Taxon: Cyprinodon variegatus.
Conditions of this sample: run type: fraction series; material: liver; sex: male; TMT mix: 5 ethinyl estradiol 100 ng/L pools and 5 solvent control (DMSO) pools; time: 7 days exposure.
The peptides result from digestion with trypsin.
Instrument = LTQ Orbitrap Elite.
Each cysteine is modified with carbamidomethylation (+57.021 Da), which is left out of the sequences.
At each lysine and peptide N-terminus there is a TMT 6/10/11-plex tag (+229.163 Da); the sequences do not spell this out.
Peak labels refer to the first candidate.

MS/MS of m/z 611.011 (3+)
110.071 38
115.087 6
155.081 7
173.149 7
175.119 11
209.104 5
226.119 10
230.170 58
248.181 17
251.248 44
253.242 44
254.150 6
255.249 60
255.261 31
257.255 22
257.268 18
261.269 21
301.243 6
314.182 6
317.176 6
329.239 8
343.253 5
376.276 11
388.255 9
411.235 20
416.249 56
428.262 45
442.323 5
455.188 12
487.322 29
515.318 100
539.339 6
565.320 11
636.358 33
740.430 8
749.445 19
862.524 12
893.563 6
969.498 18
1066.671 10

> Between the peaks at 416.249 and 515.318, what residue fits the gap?
The observed gap, 99.069, agrees with the residue mass of valine (V), 99.068.

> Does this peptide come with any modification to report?
Nope.

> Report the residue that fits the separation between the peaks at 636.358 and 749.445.
Gap of 113.087 observed, consistent with residue mass 113.084 for leucine or isoleucine (L/I).

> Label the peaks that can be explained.
y1 = 175.119; y4 = 428.262; y5 = 565.320; y6 = 636.358; y7 = 749.445; y8 = 862.524; b1 = 416.249; b2 = 515.318; b4 = 740.430; b6 = 969.498; y3-NH3 = 314.182; y4-NH3 = 411.235; a1 = 388.255; a2 = 487.322; PG internal = 155.081; AH internal = 209.104; PQ internal = 226.119; PGV internal = 254.150; PQND internal = 455.188; immonium H = 110.071; intact tag = 230.170

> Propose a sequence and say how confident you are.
{"WVPQNDLLAHPGVR": "99%"}